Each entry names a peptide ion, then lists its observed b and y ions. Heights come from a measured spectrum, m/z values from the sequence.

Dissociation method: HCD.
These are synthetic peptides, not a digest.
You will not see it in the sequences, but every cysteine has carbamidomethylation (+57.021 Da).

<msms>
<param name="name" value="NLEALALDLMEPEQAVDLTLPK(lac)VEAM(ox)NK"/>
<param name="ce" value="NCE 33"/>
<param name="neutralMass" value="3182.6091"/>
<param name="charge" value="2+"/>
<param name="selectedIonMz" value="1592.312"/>
<data>
<ion moz="228.134" i="281" label="b2"/>
<ion moz="357.177" i="201" label="b3"/>
<ion moz="428.214" i="362" label="b4"/>
<ion moz="479.228" i="192" label="y4"/>
<ion moz="541.298" i="143" label="b5"/>
<ion moz="608.271" i="135" label="y5"/>
<ion moz="612.335" i="342" label="b6"/>
<ion moz="707.339" i="136" label="y6"/>
<ion moz="725.419" i="116" label="b7"/>
<ion moz="840.446" i="208" label="b8"/>
<ion moz="1004.508" i="999" label="y8"/>
<ion moz="1117.592" i="94" label="y9"/>
<ion moz="1218.640" i="101" label="y10"/>
</data>
</msms>

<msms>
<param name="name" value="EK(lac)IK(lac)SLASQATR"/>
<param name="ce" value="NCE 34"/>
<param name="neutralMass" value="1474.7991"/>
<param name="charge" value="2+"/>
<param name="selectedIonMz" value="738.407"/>
<data>
<ion moz="175.119" i="234" label="y1"/>
<ion moz="276.167" i="39" label="y2"/>
<ion moz="330.166" i="381" label="b2"/>
<ion moz="347.204" i="56" label="y3"/>
<ion moz="443.250" i="130" label="b3"/>
<ion moz="475.262" i="53" label="y4"/>
<ion moz="517.285" i="33" label="y9++"/>
<ion moz="562.294" i="236" label="y5"/>
<ion moz="633.331" i="374" label="y6"/>
<ion moz="643.366" i="24" label="b4"/>
<ion moz="746.416" i="292" label="y7"/>
<ion moz="833.448" i="999" label="y8"/>
<ion moz="1033.564" i="891" label="y9"/>
<ion moz="1146.648" i="590" label="y10"/>
</data>
</msms>

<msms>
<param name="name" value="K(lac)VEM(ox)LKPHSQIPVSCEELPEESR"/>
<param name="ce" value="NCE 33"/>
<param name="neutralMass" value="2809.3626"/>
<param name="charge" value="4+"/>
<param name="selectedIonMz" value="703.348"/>
<data>
<ion moz="175.119" i="114" label="y1"/>
<ion moz="262.151" i="95" label="y2"/>
<ion moz="309.148" i="282" label="y5++"/>
<ion moz="365.690" i="26" label="y6++"/>
<ion moz="391.194" i="92" label="y3"/>
<ion moz="429.234" i="15" label="b3"/>
<ion moz="492.934" i="10" label="b12+++"/>
<ion moz="520.236" i="90" label="y4"/>
<ion moz="526.284" i="15" label="b8++"/>
<ion moz="554.968" i="9" label="b14+++"/>
<ion moz="569.800" i="20" label="b9++"/>
<ion moz="617.289" i="999" label="y5"/>
<ion moz="633.829" i="189" label="b10++"/>
<ion moz="689.354" i="13" label="b5"/>
<ion moz="690.371" i="498" label="b11++"/>
<ion moz="730.373" i="179" label="y6"/>
<ion moz="738.898" i="28" label="b12++"/>
<ion moz="788.432" i="160" label="b13++"/>
<ion moz="817.449" i="66" label="b6"/>
<ion moz="831.948" i="49" label="b14++"/>
<ion moz="850.414" i="46" label="b21+++"/>
<ion moz="859.416" i="126" label="y7"/>
<ion moz="879.424" i="277" label="b22+++"/>
<ion moz="988.458" i="75" label="y8"/>
<ion moz="1061.515" i="9" label="y18++"/>
<ion moz="1138.593" i="11" label="b9"/>
<ion moz="1266.651" i="18" label="b10"/>
<ion moz="1379.735" i="113" label="b11"/>
</data>
</msms>

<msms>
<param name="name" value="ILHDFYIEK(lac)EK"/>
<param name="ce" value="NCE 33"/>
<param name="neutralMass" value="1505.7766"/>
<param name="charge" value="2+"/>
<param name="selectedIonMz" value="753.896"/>
<data>
<ion moz="147.113" i="363" label="y1"/>
<ion moz="227.175" i="113" label="b2"/>
<ion moz="276.155" i="162" label="y2"/>
<ion moz="364.234" i="327" label="b3"/>
<ion moz="476.271" i="374" label="y3"/>
<ion moz="479.261" i="173" label="b4"/>
<ion moz="605.314" i="313" label="y4"/>
<ion moz="626.330" i="105" label="b5"/>
<ion moz="640.812" i="999" label="y9++"/>
<ion moz="697.354" i="211" label="y10++"/>
<ion moz="718.398" i="276" label="y5"/>
<ion moz="789.393" i="192" label="b6"/>
<ion moz="881.461" i="340" label="y6"/>
<ion moz="1028.530" i="647" label="y7"/>
<ion moz="1031.520" i="123" label="b8"/>
<ion moz="1143.557" i="859" label="y8"/>
<ion moz="1280.616" i="235" label="y9"/>
</data>
</msms>